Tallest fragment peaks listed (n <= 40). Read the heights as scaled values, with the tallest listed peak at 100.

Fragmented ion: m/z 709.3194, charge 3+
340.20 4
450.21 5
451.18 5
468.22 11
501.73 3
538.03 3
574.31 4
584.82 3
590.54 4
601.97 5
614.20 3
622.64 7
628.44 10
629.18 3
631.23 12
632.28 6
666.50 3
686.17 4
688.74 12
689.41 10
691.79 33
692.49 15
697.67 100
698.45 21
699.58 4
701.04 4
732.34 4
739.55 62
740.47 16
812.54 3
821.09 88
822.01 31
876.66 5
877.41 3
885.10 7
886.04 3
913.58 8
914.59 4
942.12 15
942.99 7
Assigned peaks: y5 at 574.31 | y10^2+ at 501.73 | y13^2+ +C[+57.0215]E[+14.0157]A at 688.74 | y14^2+ +T at 739.55 | y15^2+ +Y at 821.09 | y16^2+ +Q at 885.10 | y17^2+ +G at 913.58 | y18^2+ +G at 942.12 | b4-H2O at 340.20 | b5-H2O at 468.22 | b6-H2O at 631.23 | y18^3+ or y6-NH3 at 628.44
Putative peptide: ENGGQYTC[+57.0215]E[+14.0157]AATQGAPSDKK
Match confidence: 35%
Lower-ranked matches: n/a
Neutral mass: 2124.936 Da

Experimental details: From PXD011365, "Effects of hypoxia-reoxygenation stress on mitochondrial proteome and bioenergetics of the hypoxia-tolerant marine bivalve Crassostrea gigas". organism=Magallana gigas. Experimental condition: material: gill mitochondria; extract: phosphoprotein-enriched mitochondrial proteins. Proteins were digested with trypsin. Fragmentation method: CID. Fragments were measured at unit resolution, so match them within 0.5 m/z.